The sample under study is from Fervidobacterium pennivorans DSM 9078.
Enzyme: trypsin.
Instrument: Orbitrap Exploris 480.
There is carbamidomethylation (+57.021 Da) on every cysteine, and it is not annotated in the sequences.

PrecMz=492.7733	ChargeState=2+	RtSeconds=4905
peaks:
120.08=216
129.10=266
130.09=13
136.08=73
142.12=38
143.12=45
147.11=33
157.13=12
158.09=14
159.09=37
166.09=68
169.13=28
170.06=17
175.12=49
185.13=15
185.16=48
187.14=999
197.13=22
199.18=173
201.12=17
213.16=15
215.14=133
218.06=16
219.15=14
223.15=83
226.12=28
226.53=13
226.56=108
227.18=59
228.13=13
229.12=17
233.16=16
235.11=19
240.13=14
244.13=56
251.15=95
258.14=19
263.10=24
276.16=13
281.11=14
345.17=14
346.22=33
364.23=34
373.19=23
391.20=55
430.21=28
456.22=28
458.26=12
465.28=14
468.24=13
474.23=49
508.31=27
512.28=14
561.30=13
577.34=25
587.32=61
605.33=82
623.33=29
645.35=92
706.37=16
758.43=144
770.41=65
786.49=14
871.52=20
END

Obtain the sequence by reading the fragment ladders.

The neutral mass of the precursor (m/z 492.7733, 2+) is 983.532 Da.

Stepping through the y ions from the C-terminus, beginning from water plus a proton (19.018):
y1 166.09: +147.07 = F
y 508.31: +342.22 = a gap that this step does not resolve
y 623.33: +115.02 = D
y 770.41: +147.08 = F
Remainder from the last y ion to MH+: 214.13 = a gap that may be L/I + T (this step gives no order)

We read the b series from the N-terminus, starting from a proton (1.007):
b2 215.14: +214.13 = a gap that may be L/I + T (this step gives no order)
b 605.33: +390.19 = a gap that this step does not resolve
b 706.37: +101.04 = T
Subtracting water and the last b ion from MH+: 260.16 = a gap that may be F + L/I (this step gives no order)

Between the cleavages of b 605.33 and y 508.31, by the precursor mass: 128.09 = K
Between the cleavages of b 706.37 and y 166.09, by the precursor mass: 113.09 = L/I

Reading, N- to C-terminus: [214.13 Da]FDKTLF (unresolved stretches are given as masses). Mass does not tell L from I, so L stands for either.

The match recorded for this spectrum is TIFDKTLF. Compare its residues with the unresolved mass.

Gap 214.13 -> TI (214.132)
Whole peptide: calculated 983.533 Da, measured 983.532.

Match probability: 99%
Identified fragments:
187.14 a2
120.08 immonium F
215.14 b2
605.33 b5
166.09 y1
770.41 y6
587.32 b5-H2O
244.13 internal DK
391.20 internal FDK
623.33 y5
508.31 y4
577.34 a5
263.10 internal FD
197.13 b2-H2O
235.11 internal FD-CO
706.37 b6
345.17 b6-NH3^2+
458.26 internal DKTL